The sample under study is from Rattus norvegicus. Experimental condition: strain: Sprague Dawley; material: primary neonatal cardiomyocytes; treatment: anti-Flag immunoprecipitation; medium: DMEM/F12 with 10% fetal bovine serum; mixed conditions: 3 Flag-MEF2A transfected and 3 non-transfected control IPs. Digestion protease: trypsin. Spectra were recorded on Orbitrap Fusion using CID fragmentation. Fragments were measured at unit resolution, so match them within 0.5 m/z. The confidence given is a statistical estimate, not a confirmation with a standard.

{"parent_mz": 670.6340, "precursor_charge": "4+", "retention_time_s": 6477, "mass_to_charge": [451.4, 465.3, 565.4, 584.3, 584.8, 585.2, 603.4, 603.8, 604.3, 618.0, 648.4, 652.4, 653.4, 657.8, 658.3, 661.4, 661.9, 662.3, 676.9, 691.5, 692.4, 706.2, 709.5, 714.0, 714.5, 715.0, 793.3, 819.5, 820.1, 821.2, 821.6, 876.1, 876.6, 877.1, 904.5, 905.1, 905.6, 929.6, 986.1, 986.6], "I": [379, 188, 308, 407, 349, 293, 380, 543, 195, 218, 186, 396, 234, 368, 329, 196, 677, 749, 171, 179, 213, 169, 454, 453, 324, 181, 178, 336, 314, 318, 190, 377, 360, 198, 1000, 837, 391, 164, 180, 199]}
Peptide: [+304.2054]-FK[+304.2054]GQILMPNIGYGSNK[+304.2054] (0.99)
Formula: C101[13C]21H199N30[15N]3O31S
Precursor error: -10.3 ppm
Backbone bonds with an ion: 9 of 15
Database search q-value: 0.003
Precursor neutral mass: 2678.507 Da
Order not fixed by the main ion series: F1-L6, P8-N9
Peaks accounted for: 451.4 -> y1, 565.4 -> y2, 652.4 -> y3, 709.5 -> y4, 929.6 -> y6, 465.3 -> y6^2, 648.4 -> b6^2, 714.0 -> b7^2, 819.5 -> b9^2, 876.1 -> b10^2, 904.5 -> b11^2, 986.1 -> b12^2, 691.5 -> y4-H2O, 692.4 -> y4-NH3